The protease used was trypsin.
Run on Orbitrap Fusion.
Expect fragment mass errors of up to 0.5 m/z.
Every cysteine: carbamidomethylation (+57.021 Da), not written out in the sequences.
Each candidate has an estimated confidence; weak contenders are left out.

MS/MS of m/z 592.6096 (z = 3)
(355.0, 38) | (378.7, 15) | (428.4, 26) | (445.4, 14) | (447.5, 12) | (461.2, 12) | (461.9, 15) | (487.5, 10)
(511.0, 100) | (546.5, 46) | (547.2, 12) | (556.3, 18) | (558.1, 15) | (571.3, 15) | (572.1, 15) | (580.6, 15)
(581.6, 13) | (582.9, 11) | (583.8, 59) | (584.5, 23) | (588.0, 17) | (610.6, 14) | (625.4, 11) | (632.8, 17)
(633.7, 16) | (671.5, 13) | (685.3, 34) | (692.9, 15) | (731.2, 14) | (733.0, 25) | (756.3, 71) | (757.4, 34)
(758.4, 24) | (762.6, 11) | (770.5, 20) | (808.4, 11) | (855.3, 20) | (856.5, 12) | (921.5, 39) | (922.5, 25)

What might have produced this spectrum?
FYDAVPDIVAEYMDK
Match confidence: near certain, 99%

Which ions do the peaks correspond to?
ion	m/z
y6^2	378.7
y7^2	428.4
b8^2	461.2
b9^2	511.0
b10^2	546.5
y4	556.3
y5	685.3
y6	756.3
y6 iso1	757.4
b7	808.4
y7	855.3
y7 iso1	856.5
b8	921.5
b8 iso1	922.5